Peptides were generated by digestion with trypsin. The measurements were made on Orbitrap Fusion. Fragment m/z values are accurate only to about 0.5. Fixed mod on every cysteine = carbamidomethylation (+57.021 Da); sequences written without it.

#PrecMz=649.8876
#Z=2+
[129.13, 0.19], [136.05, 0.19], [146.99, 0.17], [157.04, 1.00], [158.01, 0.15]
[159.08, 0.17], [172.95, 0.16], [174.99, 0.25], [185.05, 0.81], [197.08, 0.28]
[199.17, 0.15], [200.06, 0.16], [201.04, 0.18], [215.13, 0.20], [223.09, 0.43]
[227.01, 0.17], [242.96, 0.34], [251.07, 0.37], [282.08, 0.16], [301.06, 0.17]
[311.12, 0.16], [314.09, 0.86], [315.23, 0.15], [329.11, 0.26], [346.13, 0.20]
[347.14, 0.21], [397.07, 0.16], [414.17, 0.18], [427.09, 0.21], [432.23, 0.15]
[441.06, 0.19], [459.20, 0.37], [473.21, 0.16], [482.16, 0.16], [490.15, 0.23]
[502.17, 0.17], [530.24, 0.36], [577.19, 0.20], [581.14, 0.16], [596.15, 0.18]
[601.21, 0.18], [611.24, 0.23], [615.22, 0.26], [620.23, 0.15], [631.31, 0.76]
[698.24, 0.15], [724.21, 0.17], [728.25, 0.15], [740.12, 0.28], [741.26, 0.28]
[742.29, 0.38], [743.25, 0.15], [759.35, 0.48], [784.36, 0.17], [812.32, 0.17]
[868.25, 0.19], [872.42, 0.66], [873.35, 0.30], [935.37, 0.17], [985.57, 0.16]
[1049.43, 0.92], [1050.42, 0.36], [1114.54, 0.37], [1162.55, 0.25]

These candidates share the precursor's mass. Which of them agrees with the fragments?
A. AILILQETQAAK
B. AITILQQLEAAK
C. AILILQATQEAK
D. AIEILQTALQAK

D
b and y ions matched: 3 for A, 3 for B, 4 for C and 12 for D.

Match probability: 99%
Interpreted peaks:
m/z 157.04: a2
m/z 314.09: b3
m/z 185.05: b2
m/z 631.31: y6
m/z 872.42: y8
m/z 759.35: y7
m/z 742.29: y7-NH3
m/z 459.20: y4
m/z 1114.54: y10
m/z 530.24: y5
m/z 873.35: y8 isotope
m/z 329.11: y3-NH3
m/z 427.09: b4
m/z 346.13: y3
m/z 201.04: y2-NH3
m/z 146.99: y1
m/z 985.57: y9
m/z 200.06: y2-H2O
m/z 743.25: y7-NH3 isotope